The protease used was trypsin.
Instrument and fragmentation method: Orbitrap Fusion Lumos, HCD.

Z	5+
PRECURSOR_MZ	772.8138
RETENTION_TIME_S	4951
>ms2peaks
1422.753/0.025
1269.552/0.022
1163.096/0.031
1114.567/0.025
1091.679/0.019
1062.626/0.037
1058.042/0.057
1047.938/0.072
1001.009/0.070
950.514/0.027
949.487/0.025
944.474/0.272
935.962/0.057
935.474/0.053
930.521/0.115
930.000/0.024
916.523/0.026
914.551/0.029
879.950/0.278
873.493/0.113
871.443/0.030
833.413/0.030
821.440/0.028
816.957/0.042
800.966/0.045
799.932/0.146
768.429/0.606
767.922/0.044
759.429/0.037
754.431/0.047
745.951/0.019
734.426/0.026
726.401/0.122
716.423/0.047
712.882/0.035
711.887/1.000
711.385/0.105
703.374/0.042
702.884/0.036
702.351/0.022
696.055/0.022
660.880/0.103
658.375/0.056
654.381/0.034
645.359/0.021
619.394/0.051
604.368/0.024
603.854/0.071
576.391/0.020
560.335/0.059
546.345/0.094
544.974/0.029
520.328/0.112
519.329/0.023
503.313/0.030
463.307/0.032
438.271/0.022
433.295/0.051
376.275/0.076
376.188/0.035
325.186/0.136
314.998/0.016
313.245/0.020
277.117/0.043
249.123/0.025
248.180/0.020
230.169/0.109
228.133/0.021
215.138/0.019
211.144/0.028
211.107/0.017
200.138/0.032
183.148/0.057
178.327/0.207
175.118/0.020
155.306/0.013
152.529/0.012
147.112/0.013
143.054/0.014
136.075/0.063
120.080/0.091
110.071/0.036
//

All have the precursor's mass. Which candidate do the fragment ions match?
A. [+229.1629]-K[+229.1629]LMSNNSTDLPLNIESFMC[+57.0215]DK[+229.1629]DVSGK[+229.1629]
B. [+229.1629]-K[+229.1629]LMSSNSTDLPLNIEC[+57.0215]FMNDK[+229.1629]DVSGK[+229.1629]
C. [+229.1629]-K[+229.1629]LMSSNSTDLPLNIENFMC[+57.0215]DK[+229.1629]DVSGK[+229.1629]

B, namely [+229.1629]-K[+229.1629]LMSSNSTDLPLNIEC[+57.0215]FMNDK[+229.1629]DVSGK[+229.1629].

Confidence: high
Assigned peaks:
376.275,y1
433.295,y2
520.328,y3
619.394,y4
734.426,y5
1091.679,y6
546.345,y6++
660.880,y8++
726.401,y9++
799.932,y10++
879.950,y11++
944.474,y12++
1001.009,y13++
1058.042,y14++
1114.567,y15++
1163.096,y16++
503.313,b5++
560.335,b6++
603.854,b7++
654.381,b8++
1422.753,b9
711.887,b9++
768.429,b10++
816.957,b11++
873.493,b12++
930.521,b13++
716.423,y5-H2O
871.443,y11-NH3++
935.474,y12-H2O++
935.962,y12-NH3++
645.359,b8-H2O++
702.884,b9-H2O++
703.374,b9-NH3++
759.429,b10-H2O++
183.148,internal-LP-CO
200.138,internal-LN-CO
211.144,internal-LP
228.133,internal-LN
325.186,internal-PLN
438.271,internal-LPLN
120.080,imm(F)
230.169,whole tag